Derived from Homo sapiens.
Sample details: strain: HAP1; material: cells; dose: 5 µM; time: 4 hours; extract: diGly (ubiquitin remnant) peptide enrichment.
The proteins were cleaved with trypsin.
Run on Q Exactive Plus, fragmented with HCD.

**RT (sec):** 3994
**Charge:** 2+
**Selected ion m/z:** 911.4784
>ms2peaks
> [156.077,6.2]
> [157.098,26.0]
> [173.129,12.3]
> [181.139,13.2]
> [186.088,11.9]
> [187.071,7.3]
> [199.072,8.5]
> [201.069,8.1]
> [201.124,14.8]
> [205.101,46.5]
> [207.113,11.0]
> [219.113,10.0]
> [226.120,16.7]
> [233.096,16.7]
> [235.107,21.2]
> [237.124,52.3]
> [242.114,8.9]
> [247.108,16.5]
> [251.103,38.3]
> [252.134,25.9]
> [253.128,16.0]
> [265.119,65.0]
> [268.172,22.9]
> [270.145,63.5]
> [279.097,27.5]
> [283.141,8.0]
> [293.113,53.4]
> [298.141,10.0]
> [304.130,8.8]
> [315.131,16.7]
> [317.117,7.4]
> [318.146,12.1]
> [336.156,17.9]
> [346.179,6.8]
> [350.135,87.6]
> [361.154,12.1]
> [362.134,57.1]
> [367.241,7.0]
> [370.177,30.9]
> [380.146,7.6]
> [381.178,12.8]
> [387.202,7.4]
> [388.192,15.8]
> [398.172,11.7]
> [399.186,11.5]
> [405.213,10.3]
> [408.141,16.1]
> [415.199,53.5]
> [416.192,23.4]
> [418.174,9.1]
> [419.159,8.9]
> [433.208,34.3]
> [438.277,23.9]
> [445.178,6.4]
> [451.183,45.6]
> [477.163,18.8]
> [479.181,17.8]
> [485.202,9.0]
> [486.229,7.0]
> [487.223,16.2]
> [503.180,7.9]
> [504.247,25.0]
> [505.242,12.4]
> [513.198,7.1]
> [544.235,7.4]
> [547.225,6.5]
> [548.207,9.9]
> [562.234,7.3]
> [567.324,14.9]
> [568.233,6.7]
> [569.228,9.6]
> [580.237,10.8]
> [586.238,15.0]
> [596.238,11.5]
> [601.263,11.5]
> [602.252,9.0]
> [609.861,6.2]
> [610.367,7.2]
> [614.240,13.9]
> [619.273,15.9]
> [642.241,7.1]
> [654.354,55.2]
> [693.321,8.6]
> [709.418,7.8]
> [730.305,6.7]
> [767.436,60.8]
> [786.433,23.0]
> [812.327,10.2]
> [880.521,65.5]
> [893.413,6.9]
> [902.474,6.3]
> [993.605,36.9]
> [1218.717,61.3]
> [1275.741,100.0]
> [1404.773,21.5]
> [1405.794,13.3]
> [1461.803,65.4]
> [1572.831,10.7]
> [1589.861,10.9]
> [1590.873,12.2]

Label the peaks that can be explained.
y1+ = 181.139 | a2+ = 205.101 | b2+ = 233.096 | y2+ = 268.172 | internal GPQ = 283.141 | internal QGE = 315.131 | b3+ = 361.154 | y3+ = 367.241 | b4+ = 418.174 | y4+ = 438.277 | b5+ = 547.225 | y5+ = 567.324 | y11++ = 609.861 | y11++ isotope = 610.367 | y6+ = 654.354 | y7+ = 767.436 | y15-H2O++ = 786.433 | b8-NH3+ = 812.327 | y8+ = 880.521 | p-H2O++ = 902.474 | y9+ = 993.605 | y11+ = 1218.717 | y12+ = 1275.741 | y13+ = 1404.773 | y14+ = 1461.803 | y15-NH3+ = 1572.831 | y15+ = 1589.861 | y15+ isotope = 1590.873

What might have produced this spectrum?
TMQGEGPQLLLSEAVSR[+6.0201]
Certainty: confident, 99%

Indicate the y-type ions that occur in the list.
y1, y2, y3, y4, y5, y6, y7, y8, y9, y11, y12, y13, y14 and y15.

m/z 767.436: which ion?
m/z 767.436 is identified as y7+, representing the last 7 residues (LSEAVSR), charge 1+.